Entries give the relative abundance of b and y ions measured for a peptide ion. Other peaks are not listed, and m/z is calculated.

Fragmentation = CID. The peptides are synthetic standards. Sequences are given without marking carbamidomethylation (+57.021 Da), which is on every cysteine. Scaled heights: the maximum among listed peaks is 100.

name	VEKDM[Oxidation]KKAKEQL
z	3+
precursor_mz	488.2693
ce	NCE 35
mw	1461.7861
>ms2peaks
229.118   12% (b2)
357.213   4% (b3)
358.719   7% (y6^2+)
374.189   1% (b6^2+)
389.203   1% (y3)
422.766   5% (y7^2+)
438.236   5% (b7^2+)
472.240   23% (b4)
473.755   14% (b8^2+)
496.284   15% (y8^2+)
517.298   2% (y4)
537.802   2% (b9^2+)
553.797   10% (y9^2+)
588.335   10% (y5)
602.324   4% (b10^2+)
617.845   100% (y10^2+)
619.276   4% (b5)
666.353   9% (b11^2+)
682.366   31% (y11^2+)
716.430   5% (y6)
747.371   2% (b6)

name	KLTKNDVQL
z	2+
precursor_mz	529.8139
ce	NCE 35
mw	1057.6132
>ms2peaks
242.186   58% (b2)
260.160   22% (y2)
343.234   21% (b3)
350.703   2% (b6^2+)
359.229   11% (y3)
400.237   10% (b7^2+)
409.224   15% (y7^2+)
464.267   100% (b8^2+)
465.766   4% (y8^2+)
471.329   12% (b4)
474.256   11% (y4)
585.372   12% (b5)
588.299   4% (y5)
700.399   38% (b6)
716.394   9% (y6)
799.467   86% (b7)
817.441   52% (y7)
927.526   5% (b8)
930.525   51% (y8)

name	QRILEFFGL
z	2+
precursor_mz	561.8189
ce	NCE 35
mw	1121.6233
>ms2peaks
189.123   34% (y2)
285.167   8% (b2)
336.192   48% (y3)
394.227   8% (b6^2+)
398.251   6% (b3)
467.761   56% (b7^2+)
483.260   61% (y4)
496.272   95% (b8^2+)
511.335   42% (b4)
612.303   24% (y5)
640.378   71% (b5)
725.387   6% (y6)
787.446   85% (b6)
838.471   10% (y7)
934.515   100% (b7)
991.536   19% (b8)

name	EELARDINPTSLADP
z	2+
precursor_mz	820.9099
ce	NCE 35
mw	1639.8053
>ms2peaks
599.315   2% (b5)
613.804   4% (b11^2+)
670.346   5% (b12^2+)
691.867   2% (y13^2+)
700.351   15% (y7)
705.865   20% (b13^2+)
714.342   4% (b6)
763.378   100% (b14^2+)
827.426   6% (b7)
941.469   28% (b8)
1139.569   5% (b10)
1226.601   6% (b11)
1339.685   4% (b12)
1410.722   7% (b13)
1525.749   3% (b14)

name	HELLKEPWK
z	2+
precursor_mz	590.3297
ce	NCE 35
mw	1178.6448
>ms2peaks
267.109   50% (b2)
280.147   25% (y4^2+)
333.192   8% (y2)
344.195   4% (y5^2+)
375.711   4% (b6^2+)
380.193   17% (b3)
430.245   50% (y3)
457.279   12% (y7^2+)
493.277   38% (b4)
517.277   25% (b8^2+)
521.800   96% (y8^2+)
559.287   88% (y4)
621.372   12% (b5)
687.382   25% (y5)
750.414   38% (b6)
800.466   33% (y6)
913.551   100% (y7)
1033.547   17% (b8)
1042.593   29% (y8)